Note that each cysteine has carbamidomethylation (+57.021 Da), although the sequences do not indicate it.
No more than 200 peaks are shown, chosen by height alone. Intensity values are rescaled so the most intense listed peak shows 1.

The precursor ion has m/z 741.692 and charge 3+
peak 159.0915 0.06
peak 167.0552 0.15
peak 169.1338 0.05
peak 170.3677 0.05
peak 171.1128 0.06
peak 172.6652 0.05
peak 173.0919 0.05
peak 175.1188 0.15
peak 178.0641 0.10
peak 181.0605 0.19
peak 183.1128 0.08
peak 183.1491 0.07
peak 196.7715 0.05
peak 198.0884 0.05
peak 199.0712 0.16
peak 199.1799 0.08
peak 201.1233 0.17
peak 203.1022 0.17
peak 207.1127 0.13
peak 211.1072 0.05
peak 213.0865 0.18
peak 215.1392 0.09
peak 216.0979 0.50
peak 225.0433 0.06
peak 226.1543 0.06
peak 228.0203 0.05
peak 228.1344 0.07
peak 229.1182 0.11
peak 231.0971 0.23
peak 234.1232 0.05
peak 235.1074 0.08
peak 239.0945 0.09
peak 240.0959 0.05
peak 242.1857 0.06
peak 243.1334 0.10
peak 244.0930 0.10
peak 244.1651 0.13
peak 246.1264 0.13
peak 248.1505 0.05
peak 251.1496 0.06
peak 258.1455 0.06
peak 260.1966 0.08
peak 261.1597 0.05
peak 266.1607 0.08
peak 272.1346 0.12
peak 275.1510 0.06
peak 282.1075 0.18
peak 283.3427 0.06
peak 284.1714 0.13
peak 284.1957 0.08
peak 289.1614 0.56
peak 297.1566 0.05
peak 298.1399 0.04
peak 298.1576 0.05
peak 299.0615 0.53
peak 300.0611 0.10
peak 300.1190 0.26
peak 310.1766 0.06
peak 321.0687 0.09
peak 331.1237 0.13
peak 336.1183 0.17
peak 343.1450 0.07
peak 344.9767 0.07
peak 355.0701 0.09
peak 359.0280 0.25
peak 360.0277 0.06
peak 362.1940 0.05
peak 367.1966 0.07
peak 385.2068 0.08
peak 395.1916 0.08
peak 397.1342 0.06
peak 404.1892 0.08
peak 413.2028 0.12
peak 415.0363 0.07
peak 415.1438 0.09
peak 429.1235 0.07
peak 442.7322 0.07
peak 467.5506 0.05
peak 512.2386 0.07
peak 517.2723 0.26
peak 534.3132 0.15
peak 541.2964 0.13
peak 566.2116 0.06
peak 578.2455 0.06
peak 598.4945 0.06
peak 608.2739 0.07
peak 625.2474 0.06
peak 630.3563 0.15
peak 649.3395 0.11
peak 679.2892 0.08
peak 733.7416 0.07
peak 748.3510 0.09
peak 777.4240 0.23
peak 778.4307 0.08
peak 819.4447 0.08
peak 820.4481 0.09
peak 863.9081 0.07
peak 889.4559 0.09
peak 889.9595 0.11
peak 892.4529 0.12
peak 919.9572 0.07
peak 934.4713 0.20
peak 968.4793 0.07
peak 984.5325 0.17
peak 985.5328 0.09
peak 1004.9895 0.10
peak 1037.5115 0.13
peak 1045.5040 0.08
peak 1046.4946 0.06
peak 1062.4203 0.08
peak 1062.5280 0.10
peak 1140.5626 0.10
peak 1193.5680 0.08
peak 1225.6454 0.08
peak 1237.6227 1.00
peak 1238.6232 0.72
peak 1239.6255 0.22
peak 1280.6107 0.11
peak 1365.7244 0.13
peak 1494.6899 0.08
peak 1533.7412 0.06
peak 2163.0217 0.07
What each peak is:
175.1188 y1
289.1614 y2
404.1892 y3
517.2723 y4
630.3563 y5
777.4240 y6
892.4529 y7
1140.5626 y9
1237.6227 y10
1365.7244 y11
889.4559 y15++
216.0979 b2
331.1237 b3
272.1346 y2-NH3
198.0884 b2-H2O
199.0712 b2-NH3
429.1235 b4-NH3
282.1075 internal-PDS-H2O
300.1190 internal-PDS
413.2028 internal-PDSL
415.1438 internal-DPDS
541.2964 internal-PDSLK
608.2739 internal-PFTDF
778.4307 y6 isotope
889.9595 y15++ isotope
1238.6232 y10 isotope
1239.6255 y10 2nd isotope
Proposed sequence: SQDDPDSLKPFTDFIIDNR
ID confidence: 99%
Not ruled out: none in contention
Formula: C97H147N25O35; Calculated mass: 2222.0491 Da; Bonds covered: 13 of 18; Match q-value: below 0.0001; Residues the ladder does not order: S1-Q2, P5-L8, F11-T12
Probable second peptide in the scan: TEYGDLECCIEVVDSMQDAVDHIHK (4+), giving b2 231.0971, y2 284.1714, y4 534.3132, b5 566.2116, y5 649.3395, b6 679.2892, y7 819.4447, y8 934.4713, y9 1062.5280, y10 1193.5680, y11 1280.6107, y13 1494.6899

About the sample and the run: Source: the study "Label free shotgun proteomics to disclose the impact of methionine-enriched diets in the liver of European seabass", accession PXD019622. The sample was sourced from Dicentrarchus labrax. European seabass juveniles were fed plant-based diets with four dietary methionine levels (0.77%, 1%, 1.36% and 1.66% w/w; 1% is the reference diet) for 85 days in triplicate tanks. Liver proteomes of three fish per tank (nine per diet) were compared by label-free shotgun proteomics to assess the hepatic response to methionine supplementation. The sample: material: liver; time: 85 days of feeding. Peptides were generated by digestion with trypsin. What were the spectra measured on? Q Exactive.